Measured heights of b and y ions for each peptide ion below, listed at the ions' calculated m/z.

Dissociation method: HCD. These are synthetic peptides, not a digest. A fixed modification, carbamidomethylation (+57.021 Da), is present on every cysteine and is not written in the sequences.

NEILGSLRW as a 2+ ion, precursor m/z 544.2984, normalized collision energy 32
205.0972; 54 (y(1))
244.0928; 707 (b(2))
357.1768; 375 (b(3))
361.1983; 27 (y(2))
366.2136; 21 (y(6)++)
470.2609; 22 (b(4))
474.2823; 34 (y(3))
561.3143; 82 (y(4))
618.3358; 787 (y(5))
731.4199; 1000 (y(6))
844.5040; 522 (y(7))
883.4996; 14 (b(8))
973.5466; 15 (y(8))

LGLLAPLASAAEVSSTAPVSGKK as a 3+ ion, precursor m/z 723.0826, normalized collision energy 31
147.1128; 55 (y(1))
171.1128; 128 (b(2))
275.2078; 16 (y(2))
284.1969; 679 (b(3))
308.1949; 15 (y(6)++)
332.2292; 39 (y(3))
394.2372; 11 (y(8)++)
397.2809; 75 (b(4))
419.2613; 79 (y(4))
437.7533; 15 (y(9)++)
468.3181; 144 (b(5))
481.2693; 28 (y(10)++)
530.8035; 14 (y(11)++)
565.3708; 18 (b(6))
595.3248; 23 (y(12)++)
615.3824; 253 (y(6))
630.8433; 20 (y(13)++)
666.3619; 23 (y(14)++)
686.4196; 93 (y(7))
709.8779; 44 (y(15)++)
745.3965; 146 (y(16)++)
787.4672; 75 (y(8))
801.9385; 35 (y(17)++)
850.4649; 1000 (y(18)++)
874.4993; 122 (y(9))
885.9835; 444 (y(19)++)
942.5255; 127 (y(20)++)
961.5313; 291 (y(10))
999.0675; 17 (y(21)++)
1027.5782; 47 (y(22)++)
1060.5997; 139 (y(11))
1107.6409; 21 (b(12))
1189.6423; 106 (y(12))
1260.6794; 122 (y(13))
1331.7166; 68 (y(14))
1418.7485; 77 (y(15))
1489.7856; 41 (y(16))

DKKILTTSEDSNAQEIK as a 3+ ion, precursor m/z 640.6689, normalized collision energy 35
147.1128; 1000 (y(1))
244.1292; 222 (b(2))
259.1526; 20 (y(4)++)
260.1969; 500 (y(2))
350.2236; 23 (b(6)++)
372.2242; 197 (b(3))
389.2395; 326 (y(3))
395.2087; 27 (y(7)++)
400.7475; 38 (b(7)++)
444.2635; 65 (b(8)++)
485.3082; 296 (b(4))
508.7848; 44 (b(9)++)
517.2980; 256 (y(4))
566.2982; 129 (b(10)++)
588.3351; 400 (y(5))
598.3923; 201 (b(5))
609.8143; 63 (b(11)++)
666.8357; 36 (b(12)++)
699.4399; 130 (b(6))
702.3781; 304 (y(6))
718.3492; 28 (y(13)++)
789.4101; 350 (y(7))
800.4876; 78 (b(7))
838.9387; 42 (y(15)++)
904.4371; 355 (y(8))
1033.4796; 111 (y(9))
1120.5117; 126 (y(10))

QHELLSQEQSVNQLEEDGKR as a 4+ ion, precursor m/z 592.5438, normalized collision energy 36
175.1190; 379 (y(1))
180.6213; 13 (y(3)++)
198.0873; 189 (b(3)++)
266.1248; 238 (b(2))
303.2139; 33 (y(2))
311.1714; 76 (b(5)++)
354.6874; 41 (b(6)++)
360.2354; 700 (y(3))
395.1674; 497 (b(3))
423.7194; 56 (y(7)++)
475.2623; 234 (y(4))
487.7487; 35 (y(8)++)
508.2514; 672 (b(4))
544.7702; 333 (y(9)++)
594.3044; 93 (y(10)++)
604.3049; 734 (y(5))
621.3355; 480 (b(5))
637.8204; 259 (y(11)++)
658.3360; 26 (y(17)+++)
697.3389; 81 (b(12)++)
701.3502; 29 (y(18)+++)
701.8497; 66 (y(12)++)
708.3675; 153 (b(6))
733.3475; 1000 (y(6))
766.3710; 47 (y(13)++)
830.4003; 28 (y(14)++)
836.4261; 95 (b(7))
846.4316; 813 (y(7))
965.4687; 51 (b(8))
974.4902; 254 (y(8))
1088.5331; 548 (y(9))
1187.6014; 100 (y(10))
1274.6335; 156 (y(11))

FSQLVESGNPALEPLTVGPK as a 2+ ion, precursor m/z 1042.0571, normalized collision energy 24
235.1077; 10 (b(2))
244.1656; 38 (y(2))
301.1870; 262 (y(3))
363.1663; 240 (b(3))
400.2554; 66 (y(4))
476.2504; 310 (b(4))
501.3031; 68 (y(5))
561.3319; 13 (y(11)++)
575.3188; 277 (b(5))
704.3614; 165 (b(6))
711.4399; 500 (y(7))
754.9014; 13 (y(15)++)
791.3934; 74 (b(7))
804.4356; 33 (y(16)++)
840.4825; 272 (y(8))
848.4149; 53 (b(8))
860.9776; 22 (y(17)++)
925.0069; 25 (y(18)++)
953.5666; 107 (y(9))
962.4578; 238 (b(9))
1024.6038; 69 (y(10))
1059.5105; 10 (b(10))
1121.6565; 1000 (y(11))
1130.5476; 24 (b(11))
1235.6995; 135 (y(12))
1243.6317; 45 (b(12))
1292.7208; 249 (y(13))
1372.6743; 73 (b(13))
1379.7529; 307 (y(14))
1508.7955; 359 (y(15))
1607.8639; 102 (y(16))
1720.9480; 16 (y(17))